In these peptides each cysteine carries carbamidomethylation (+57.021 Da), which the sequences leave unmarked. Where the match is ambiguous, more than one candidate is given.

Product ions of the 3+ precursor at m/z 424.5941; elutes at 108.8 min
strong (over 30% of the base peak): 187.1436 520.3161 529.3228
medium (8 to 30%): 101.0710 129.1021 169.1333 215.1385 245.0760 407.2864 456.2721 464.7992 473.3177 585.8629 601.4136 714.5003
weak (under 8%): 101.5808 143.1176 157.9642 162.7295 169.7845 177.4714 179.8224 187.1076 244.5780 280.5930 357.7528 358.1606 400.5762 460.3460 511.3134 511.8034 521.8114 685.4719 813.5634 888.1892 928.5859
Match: TLEDVLKRLGK (99%)
Elemental formula: C56H102N16O17 | Monoisotopic mass: 1270.7609 Da | Share of listed intensity explained: 79% | Order not fixed by the main ion series: R8-K11
Peak labels: [(473.3177, "y4"), (601.4136, "y5"), (714.5003, "y6"), (357.7528, "y6^2"), (813.5634, "y7"), (407.2864, "y7^2"), (928.5859, "y8"), (464.7992, "y8^2"), (529.3228, "y9^2"), (585.8629, "y10^2"), (215.1385, "b2"), (129.1021, "y1-18"), (187.1076, "y2-17"), (520.3161, "y9-18^2"), (187.1436, "a2"), (245.0760, "int. ED"), (358.1606, "int. LED")]

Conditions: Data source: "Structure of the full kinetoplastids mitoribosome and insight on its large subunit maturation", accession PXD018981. Species listed for the study: Leishmania tarentolae and Trypanosoma cruzi cruzi. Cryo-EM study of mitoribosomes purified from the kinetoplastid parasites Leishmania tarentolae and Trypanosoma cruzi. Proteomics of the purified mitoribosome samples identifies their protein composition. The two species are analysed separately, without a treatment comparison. Proteolysis: trypsin. The instrument in this experiment was Q Exactive.